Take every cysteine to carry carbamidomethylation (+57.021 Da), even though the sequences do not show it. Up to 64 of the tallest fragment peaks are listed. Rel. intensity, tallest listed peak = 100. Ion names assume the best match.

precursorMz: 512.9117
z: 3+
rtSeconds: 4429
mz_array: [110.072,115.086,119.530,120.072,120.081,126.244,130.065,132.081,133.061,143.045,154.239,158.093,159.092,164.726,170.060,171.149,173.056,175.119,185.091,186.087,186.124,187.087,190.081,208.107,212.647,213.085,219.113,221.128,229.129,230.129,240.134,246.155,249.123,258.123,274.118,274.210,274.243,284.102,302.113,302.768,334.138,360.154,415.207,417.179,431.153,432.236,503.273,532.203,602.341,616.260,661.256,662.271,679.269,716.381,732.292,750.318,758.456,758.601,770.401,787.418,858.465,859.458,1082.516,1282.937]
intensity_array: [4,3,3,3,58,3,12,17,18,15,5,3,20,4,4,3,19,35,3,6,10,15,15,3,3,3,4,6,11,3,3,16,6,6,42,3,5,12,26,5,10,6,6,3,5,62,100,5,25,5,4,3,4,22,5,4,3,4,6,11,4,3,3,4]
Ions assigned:
175.119  y1+ +R
246.155  y2+ +A
432.236  y3+ +W
503.273  y4+ +A
602.341  y5+ +V
716.381  y6+ +N
787.418  y7+ +A
858.465  y8+ +A
302.113  b2+ +DW
431.153  b3+ +E
532.203  b4+ +T
679.269  b5+ +F
750.318  b6+ +A
158.093  y1-NH3+
229.129  y2-NH3+
415.207  y3-NH3+
208.107  y3-NH3++
770.401  y7-NH3+
284.102  b2-H2O+
661.256  b5-H2O+
732.292  b6-H2O+
274.118  a2+
186.087  internal AN
219.113  internal FA
221.128  internal TF-CO
230.129  internal AW-CO
249.123  internal TF
258.123  internal AW
417.179  internal WET
120.081  imm(F)
159.092  imm(W)
Possible peptides:
1) DWETFAANVAWAR | high, 99%
Modifications: none
Calculated mass: 1535.7157 Da
Precursor error: -1.6 ppm
Intensity explained: 71%
Bonds covered: 11 of 12
From protein: Larval serum protein 1 beta chain (Lsp1beta, P11996)
Position in protein: 118-130
Protein's organism: Drosophila melanogaster

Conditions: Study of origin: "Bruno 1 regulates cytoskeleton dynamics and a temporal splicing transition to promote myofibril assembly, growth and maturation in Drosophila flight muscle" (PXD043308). Source species: Drosophila melanogaster. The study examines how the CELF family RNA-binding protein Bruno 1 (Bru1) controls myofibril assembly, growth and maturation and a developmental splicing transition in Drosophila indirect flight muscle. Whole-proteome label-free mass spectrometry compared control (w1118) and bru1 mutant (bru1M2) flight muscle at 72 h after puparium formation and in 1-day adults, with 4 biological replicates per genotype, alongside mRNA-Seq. Digestion enzyme: trypsin. Acquisition: HCD on Q Exactive HF.